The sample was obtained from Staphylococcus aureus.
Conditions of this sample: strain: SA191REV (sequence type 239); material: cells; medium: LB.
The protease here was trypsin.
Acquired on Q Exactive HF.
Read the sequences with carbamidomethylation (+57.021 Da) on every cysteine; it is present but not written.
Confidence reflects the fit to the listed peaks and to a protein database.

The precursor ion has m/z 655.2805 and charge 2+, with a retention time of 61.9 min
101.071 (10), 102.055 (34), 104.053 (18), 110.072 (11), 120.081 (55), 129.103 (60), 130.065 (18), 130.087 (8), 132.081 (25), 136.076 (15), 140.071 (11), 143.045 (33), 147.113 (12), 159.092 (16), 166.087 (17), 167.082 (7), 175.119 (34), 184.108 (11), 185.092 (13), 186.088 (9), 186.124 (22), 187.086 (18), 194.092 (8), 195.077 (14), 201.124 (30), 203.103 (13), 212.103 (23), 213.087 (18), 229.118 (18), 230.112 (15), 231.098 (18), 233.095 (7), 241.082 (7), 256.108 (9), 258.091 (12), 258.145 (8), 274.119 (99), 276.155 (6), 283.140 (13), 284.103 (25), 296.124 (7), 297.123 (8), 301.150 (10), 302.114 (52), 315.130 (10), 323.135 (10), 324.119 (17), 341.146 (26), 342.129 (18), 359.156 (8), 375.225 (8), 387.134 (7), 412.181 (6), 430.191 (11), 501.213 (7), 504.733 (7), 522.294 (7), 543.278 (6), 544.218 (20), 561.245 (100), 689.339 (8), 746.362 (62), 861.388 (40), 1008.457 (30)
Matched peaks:
175.119	y1 +R
561.245	y4 +PCE
689.339	y5 +K
746.362	y6 +G
861.388	y7 +D
1008.457	y8 +F
504.733	y8(2+)
302.114	b2 +DW
544.218	y4-NH3
284.103	b2-H2O
274.119	a2
186.124	int GK
258.091	int PC
301.150	int DGK
387.134	int PCE
102.055	imm(E)
120.081	imm(F)
159.092	imm(W)
Assignment: DWFDGKPCER
Confidence in the match: 90%
Other contenders: none found
Calculated monoisotopic mass: 1308.5557 Da
Bonds covered: 6 of 9
From protein: tRNA uridine(34) hydroxylase (trhO, P67326)
Organism: Staphylococcus aureus